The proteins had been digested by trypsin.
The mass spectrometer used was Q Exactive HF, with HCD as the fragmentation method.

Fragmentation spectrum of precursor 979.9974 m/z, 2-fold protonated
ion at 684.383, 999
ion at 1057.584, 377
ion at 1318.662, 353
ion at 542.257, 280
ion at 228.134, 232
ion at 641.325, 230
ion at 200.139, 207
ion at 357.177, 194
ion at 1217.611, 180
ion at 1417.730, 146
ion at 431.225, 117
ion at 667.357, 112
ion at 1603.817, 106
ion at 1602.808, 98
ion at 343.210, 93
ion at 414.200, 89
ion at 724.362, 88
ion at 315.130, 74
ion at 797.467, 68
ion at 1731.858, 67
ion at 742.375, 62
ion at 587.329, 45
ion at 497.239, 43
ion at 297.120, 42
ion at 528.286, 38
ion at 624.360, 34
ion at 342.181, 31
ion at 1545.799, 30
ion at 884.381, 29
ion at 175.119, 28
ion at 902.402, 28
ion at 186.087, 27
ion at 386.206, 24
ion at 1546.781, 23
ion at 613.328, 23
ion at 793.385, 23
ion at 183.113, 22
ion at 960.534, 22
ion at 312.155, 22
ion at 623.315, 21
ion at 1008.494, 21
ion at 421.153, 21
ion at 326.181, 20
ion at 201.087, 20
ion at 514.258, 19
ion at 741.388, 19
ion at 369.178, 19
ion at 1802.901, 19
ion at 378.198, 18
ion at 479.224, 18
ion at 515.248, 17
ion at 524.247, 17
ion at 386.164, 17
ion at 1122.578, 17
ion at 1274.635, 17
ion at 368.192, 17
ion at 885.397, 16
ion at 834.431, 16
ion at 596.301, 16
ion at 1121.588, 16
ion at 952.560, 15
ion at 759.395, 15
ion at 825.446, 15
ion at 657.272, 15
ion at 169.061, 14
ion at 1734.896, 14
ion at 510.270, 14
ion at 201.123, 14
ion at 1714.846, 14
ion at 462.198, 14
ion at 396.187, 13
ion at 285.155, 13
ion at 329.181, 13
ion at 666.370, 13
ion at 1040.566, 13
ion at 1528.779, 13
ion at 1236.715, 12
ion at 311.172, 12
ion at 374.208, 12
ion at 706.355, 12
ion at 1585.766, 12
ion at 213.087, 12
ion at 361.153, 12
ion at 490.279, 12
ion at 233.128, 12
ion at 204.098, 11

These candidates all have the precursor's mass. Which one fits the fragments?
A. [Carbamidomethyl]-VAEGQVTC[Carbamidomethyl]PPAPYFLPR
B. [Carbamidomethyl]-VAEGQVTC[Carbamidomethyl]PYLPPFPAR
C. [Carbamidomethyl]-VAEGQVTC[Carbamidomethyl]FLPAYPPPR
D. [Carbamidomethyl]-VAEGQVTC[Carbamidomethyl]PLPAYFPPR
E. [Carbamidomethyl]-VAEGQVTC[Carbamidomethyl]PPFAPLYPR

B, that is, [Carbamidomethyl]-VAEGQVTC[Carbamidomethyl]PYLPPFPAR. Compare the matched b and y ions: 17 for A, 22 for B, 16 for C, 17 for D and 17 for E.

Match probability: 85%
Fragment ions: 175.119 y1, 183.113 internal VT-H2O, 186.087 internal GQ, 200.139 a2, 201.087 internal AE, 201.123 internal VT, 228.134 b2, 285.155 internal GQV, 297.120 internal EGQ-H2O, 315.130 internal EGQ, 326.181 y3-NH3, 329.181 a3, 342.181 internal PPF, 343.210 y3, 357.177 b3, 361.153 internal VTC[Carbamidomethyl], 374.208 internal PYL, 386.164 internal AEGQ, 386.206 a4, 396.187 b4-H2O, 414.200 b4, 421.153 internal C[Carbamidomethyl]PY, 490.279 y4, 510.270 internal PPFPA, 524.247 b5-H2O, 542.257 b5, 587.329 y5, 613.328 a6, 623.315 b6-H2O, 641.325 b6, 667.357 y6-NH3, 684.383 y6, 724.362 b7-H2O, 742.375 b7, 797.467 y7, 902.402 b8, 960.534 y8, 1040.566 y9-NH3, 1057.584 y9, 1217.611 y10, 1318.662 y11, 1417.730 y12, 1545.799 y13, 1602.808 y14, 1603.817 y14 iso1, 1731.858 y15, 1802.901 y16